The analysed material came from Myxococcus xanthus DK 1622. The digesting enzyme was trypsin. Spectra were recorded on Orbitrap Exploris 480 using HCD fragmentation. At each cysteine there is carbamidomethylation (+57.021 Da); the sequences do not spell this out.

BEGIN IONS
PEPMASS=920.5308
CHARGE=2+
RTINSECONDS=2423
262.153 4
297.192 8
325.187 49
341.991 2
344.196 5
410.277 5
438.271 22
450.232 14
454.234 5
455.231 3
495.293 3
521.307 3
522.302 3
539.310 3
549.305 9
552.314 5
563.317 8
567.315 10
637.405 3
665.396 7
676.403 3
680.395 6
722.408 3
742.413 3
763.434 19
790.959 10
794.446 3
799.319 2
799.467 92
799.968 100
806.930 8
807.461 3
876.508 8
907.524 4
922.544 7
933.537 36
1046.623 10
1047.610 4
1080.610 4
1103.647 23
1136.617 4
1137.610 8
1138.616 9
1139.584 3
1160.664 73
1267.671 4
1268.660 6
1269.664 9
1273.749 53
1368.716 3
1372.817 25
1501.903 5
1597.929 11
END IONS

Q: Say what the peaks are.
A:
262.153: y2
325.187: int(PQV)
438.271: int(IPQV)
450.232: y4
495.293: int(PQVLG)
549.305: b5-18
552.314: int(PQVLGG)
563.317: y5
567.315: b5
676.403: y6
680.395: b6
763.434: y7
790.959: y16-17^2+
794.446: b8
799.467: y16^2+
799.968: y16^2+ isotope
876.508: y8
907.524: b9
933.537: y9
1046.623: y10
1103.647: y11
1160.664: y12
1273.749: y13
1372.817: y14
1597.929: y16

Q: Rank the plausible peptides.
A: EIPQVLGGLGISILSTSR
Est. probability: 99%